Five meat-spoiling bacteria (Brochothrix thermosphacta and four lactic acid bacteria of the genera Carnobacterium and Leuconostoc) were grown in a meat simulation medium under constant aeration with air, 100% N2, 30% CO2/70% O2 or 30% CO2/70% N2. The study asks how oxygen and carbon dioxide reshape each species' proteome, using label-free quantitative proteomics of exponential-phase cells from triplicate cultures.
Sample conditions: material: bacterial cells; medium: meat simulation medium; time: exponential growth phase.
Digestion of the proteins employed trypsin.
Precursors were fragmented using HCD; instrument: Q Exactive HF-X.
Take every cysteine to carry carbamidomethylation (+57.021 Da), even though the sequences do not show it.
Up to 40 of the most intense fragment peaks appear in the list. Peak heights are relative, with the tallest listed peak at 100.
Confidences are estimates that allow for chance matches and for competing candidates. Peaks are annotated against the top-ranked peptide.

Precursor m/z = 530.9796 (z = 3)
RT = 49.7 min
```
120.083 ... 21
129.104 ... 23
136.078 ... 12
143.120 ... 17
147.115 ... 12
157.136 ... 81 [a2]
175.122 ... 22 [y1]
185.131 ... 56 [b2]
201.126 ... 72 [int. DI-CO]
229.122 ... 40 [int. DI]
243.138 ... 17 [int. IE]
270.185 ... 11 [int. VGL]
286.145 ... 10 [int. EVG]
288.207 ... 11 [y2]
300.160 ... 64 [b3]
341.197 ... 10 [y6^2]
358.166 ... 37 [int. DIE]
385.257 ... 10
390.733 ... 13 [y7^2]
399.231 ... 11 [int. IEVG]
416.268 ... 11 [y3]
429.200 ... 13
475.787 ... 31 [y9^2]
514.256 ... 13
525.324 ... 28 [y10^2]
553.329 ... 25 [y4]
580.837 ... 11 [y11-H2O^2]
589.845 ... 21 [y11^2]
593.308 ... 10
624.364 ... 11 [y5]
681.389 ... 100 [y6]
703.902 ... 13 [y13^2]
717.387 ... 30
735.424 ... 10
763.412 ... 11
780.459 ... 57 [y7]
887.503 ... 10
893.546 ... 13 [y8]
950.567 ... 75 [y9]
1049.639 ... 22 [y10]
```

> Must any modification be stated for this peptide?
No, none.

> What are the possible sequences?
LADIEVGLVGAHQLR
Probability: 99%